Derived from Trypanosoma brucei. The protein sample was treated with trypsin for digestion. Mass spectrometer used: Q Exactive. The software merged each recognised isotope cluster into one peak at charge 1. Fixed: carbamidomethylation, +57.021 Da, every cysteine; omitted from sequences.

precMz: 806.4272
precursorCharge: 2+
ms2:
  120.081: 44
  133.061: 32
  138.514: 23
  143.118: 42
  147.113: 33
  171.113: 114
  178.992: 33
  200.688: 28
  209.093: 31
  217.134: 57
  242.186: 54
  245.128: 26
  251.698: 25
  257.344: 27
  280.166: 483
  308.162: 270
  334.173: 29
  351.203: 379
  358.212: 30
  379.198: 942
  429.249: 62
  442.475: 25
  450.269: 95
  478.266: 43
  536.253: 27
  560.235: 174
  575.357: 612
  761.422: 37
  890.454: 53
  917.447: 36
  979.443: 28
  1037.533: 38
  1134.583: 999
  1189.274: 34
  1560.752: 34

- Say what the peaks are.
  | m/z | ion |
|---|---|
| 147.113 | y1 +K |
| 575.357 | y5 |
| 761.422 | y7 +AD |
| 1037.533 | y9 +FE |
| 1134.583 | y10 +P |
| 209.093 | b2 +[Gln->pyro-Glu]-QP |
| 308.162 | b3 +V |
| 379.198 | b4 +A |
| 478.266 | b5 +V |
| 280.166 | a3 |
| 351.203 | a4 |
| 450.269 | a5 |
| 143.118 | int VA-CO |
| 171.113 | int VA |
| 217.134 | int PF-CO |
| 245.128 | int PF |
| 358.212 | int PFL |
| 429.249 | int PFLA |
| 560.235 | int PFEAD |
| 120.081 | imm. F |

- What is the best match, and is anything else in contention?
  #1 [Gln->pyro-Glu]-QPVAVPFEADPFLAK (confident)